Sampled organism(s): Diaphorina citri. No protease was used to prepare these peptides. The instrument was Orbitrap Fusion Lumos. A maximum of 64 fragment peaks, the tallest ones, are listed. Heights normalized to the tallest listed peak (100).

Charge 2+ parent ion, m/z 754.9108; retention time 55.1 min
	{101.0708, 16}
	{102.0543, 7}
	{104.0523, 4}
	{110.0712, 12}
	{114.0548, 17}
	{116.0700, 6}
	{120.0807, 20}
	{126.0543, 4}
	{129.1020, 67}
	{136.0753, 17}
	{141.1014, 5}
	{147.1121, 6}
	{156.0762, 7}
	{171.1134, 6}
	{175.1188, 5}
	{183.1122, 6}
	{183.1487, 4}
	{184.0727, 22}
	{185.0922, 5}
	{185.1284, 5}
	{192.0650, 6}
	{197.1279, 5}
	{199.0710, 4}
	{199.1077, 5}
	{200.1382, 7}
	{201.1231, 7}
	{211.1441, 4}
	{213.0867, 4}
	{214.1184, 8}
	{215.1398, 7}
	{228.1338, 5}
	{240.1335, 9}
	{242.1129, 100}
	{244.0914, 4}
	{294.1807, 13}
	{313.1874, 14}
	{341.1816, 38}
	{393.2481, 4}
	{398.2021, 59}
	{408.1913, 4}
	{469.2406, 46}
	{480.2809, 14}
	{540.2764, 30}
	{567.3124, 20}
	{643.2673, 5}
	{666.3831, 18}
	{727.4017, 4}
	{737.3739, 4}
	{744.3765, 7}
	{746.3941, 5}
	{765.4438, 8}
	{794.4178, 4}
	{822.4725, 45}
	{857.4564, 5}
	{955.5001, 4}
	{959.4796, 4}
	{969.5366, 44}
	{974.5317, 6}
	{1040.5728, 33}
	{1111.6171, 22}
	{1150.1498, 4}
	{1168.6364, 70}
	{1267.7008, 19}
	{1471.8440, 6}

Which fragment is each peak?
147.1121 is y1 | 294.1807 is y2 | 393.2481 is y3 | 480.2809 is y4 | 567.3124 is y5 | 666.3831 is y6 | 765.4438 is y7 | 822.4725 is y8 | 969.5366 is y9 | 1040.5728 is y10 | 1111.6171 is y11 | 1168.6364 is y12 | 1267.7008 is y13 | 114.0548 is b1 | 242.1129 is b2 | 341.1816 is b3 | 398.2021 is b4 | 469.2406 is b5 | 540.2764 is b6 | 129.1020 is y1-H2O | 214.1184 is a2 | 313.1874 is a3 | 746.3941 is p-NH3^2+ | 200.1382 is internal QV-CO | 228.1338 is internal QV | 101.0708 is Imm-Q | 120.0807 is Imm-F

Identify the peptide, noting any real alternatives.
[+42.0106]-AQVGAAFGVVSSVFK
Estimated confidence: almost certain

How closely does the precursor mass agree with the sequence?
Error +2.4 ppm vs. calculated m/z 754.9090.

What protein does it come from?
Bax inhibitor 1 (LOC103508817, A0A1S4EB21), residues 2 to 16.

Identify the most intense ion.
m/z 242.1129 is identified as b2, representing the first 2 residues (AQ), charge 1+.

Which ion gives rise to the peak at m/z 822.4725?
m/z 822.4725 is identified as y8, representing the last 8 residues (GVVSSVFK), charge 1+.